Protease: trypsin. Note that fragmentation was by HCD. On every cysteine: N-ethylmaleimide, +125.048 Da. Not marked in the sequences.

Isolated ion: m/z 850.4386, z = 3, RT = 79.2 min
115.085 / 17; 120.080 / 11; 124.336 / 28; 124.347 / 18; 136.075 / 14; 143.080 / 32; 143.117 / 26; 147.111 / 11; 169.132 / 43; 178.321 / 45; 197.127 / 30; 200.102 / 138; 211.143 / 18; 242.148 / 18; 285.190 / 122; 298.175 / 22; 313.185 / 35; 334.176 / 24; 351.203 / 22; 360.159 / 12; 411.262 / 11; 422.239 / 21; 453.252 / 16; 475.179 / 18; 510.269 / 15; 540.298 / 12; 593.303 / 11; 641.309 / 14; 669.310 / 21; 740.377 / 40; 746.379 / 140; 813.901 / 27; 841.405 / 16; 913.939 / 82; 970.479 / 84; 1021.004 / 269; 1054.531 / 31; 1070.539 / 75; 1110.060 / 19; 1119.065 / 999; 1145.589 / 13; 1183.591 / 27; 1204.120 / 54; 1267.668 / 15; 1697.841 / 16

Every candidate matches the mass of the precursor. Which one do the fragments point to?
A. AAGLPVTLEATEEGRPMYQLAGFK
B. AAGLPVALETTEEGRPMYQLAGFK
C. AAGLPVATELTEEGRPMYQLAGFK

Candidate A.

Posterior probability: 0.99
Ions assigned: 115.085 a2; 120.080 Imm-F; 136.075 Imm-Y; 143.080 b2; 147.111 y1; 169.132 internal-PV-CO; 197.127 internal-PV; 200.102 b3; 211.143 internal-LP; 242.148 internal-QL; 285.190 a4; 298.175 internal-PVT; 313.185 b4; 334.176 y3-NH3; 351.203 y3; 411.262 internal-LPVT; 422.239 y4; 540.298 internal-PVTLE; 813.901 y14(2+); 913.939 y16(2+); 970.479 y17(2+); 1021.004 y18(2+); 1054.531 y9; 1070.539 y19(2+); 1110.060 y20-H2O(2+); 1119.065 y20(2+); 1204.120 y22(2+); 1267.668 y11; 1697.841 y15